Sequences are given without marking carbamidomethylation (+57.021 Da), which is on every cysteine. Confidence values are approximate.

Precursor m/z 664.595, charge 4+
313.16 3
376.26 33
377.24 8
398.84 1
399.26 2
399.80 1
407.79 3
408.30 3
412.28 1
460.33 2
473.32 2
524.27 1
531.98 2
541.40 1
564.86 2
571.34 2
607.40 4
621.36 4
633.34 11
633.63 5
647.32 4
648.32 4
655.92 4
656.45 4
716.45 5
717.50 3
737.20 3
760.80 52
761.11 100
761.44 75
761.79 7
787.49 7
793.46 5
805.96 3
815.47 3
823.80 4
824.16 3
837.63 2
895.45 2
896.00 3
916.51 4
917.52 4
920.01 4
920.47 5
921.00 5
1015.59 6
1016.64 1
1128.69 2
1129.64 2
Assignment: AQIAGFQIAGKTGTSRMIGPDGTYSK
Match probability: 60%
Lower-ranked matches: anything else, 40%
Precursor neutral mass: 2654.351 Da
Peaks accounted for:
313.16 b3
656.45 y12^2+
916.51 b18^2+
920.47 y9-17

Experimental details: Digestion protease: trypsin. MS/MS acquired on LTQ Orbitrap Elite. Fragment m/z values are accurate only to about 0.5.